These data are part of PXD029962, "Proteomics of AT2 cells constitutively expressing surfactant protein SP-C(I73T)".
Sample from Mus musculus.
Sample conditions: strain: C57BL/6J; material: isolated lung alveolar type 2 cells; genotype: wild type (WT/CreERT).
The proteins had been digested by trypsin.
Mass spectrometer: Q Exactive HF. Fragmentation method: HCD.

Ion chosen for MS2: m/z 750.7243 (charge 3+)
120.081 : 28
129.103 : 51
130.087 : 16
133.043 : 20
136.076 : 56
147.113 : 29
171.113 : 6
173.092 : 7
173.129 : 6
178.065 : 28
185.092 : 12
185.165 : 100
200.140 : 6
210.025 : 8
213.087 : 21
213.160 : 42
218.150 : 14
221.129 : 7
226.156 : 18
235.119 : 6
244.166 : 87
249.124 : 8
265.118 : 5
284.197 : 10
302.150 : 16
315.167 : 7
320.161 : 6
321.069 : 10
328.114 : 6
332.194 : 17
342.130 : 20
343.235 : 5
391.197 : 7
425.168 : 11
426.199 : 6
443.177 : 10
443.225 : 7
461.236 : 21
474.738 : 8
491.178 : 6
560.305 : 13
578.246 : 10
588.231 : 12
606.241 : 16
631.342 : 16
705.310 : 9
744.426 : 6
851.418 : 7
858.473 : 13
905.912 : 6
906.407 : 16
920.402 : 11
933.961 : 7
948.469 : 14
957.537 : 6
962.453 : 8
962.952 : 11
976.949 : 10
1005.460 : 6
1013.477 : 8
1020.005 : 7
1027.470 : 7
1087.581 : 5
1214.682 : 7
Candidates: {"VIATFAC(cam)SGEKEVNLAVENAK": "99%"}
Modified residues: carbamidomethylation on C7
Chemical formula: C97H160N26O33S
Share of listed intensity explained: 47%
Backbone bonds with an ion: 12 of 20
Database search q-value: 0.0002
Source protein: 4-trimethylaminobutyraldehyde dehydrogenase (Aldh9a1, Q9JLJ2)
Position in protein: 39-59
Organism: Mus musculus
Measured neutral mass: 2249.151 Da
Order taken from the database: V1-I2, T4-E10, K11-E12
Annotated peaks:
- a2, 185.165
- y1-H2O, 129.103
- b2, 213.160
- y1, 147.113
- imm F, 120.081
- y4, 461.236
- imm C(cam), 133.043
- y3, 332.194
- ATF-H2O internal, 302.150
- y1-NH3, 130.087
- y6, 631.342
- y2, 218.150
- y5, 560.305
- y8, 858.473
- b3, 284.197
- y16-NH3 2+, 851.418
- y3-NH3, 315.167
- y11, 1214.682
- ATFA internal, 391.197
- y4-H2O, 443.225
- ATF internal, 320.161
- y7, 744.426
- y9, 957.537
- y2-H2O, 200.140